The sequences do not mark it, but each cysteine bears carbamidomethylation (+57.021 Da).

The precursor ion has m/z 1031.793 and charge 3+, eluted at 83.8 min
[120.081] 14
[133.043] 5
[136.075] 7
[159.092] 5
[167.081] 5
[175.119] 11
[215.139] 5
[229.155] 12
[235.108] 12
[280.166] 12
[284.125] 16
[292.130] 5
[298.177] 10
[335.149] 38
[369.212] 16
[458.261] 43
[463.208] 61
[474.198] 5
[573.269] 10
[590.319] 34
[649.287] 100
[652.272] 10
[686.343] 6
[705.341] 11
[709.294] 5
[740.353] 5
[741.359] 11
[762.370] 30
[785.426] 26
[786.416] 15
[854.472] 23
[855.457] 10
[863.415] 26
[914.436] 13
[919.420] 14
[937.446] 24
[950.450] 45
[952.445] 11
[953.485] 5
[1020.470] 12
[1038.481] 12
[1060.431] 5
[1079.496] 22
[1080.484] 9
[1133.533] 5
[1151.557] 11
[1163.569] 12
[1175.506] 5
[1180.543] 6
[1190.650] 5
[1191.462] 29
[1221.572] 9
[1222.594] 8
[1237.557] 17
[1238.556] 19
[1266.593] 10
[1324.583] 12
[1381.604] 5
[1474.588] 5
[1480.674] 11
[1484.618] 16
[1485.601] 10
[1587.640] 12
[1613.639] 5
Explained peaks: 120.081 Imm-F | 133.043 Imm-C(cam) | 136.075 Imm-Y | 159.092 Imm-W | 175.119 y1 | 215.139 IT internal | 235.108 b2 | 292.130 FGS internal | 335.149 y2 | 369.212 GPIT internal | 463.208 y3 | 649.287 y4 | 652.272 b7-H2O | 709.294 b8-H2O | 762.370 y5 | 863.415 y6 | 919.420 b10-H2O | 937.446 b10 | 950.450 y7 | 1020.470 b11-H2O | 1038.481 b11 | 1079.496 y8 | 1151.557 b12 | 1175.506 y20-NH3(2+) | 1180.543 y9 | 1237.557 y10 | 1238.556 y10+i | 1266.593 b13 | 1324.583 y11 | 1381.604 b14 | 1480.674 b15 | 1484.618 y12 | 1613.639 y13
Likeliest peptide: AYFGSGSGPITLDDVECSGTESTLWQCR
Confidence in the match: almost certain, 99%
Modifications: only the fixed ones
Chemical formula: C131H197N35O48S2
Explained intensity: 60%
Cleavages seen: 19 of 27
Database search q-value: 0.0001
Taxon: Homo sapiens
Precursor neutral mass: 3092.357 Da
Cleavage: one end was not made by the enzyme

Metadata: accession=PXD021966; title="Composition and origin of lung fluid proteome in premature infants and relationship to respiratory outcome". The analysed material came from Homo sapiens. Experimental condition: material: tracheal aspirate; clinical group: intubated premature infant with lung injury. Proteins were proteolysed with trypsin. Fragmentation was carried out by HCD, with Q Exactive as the instrument.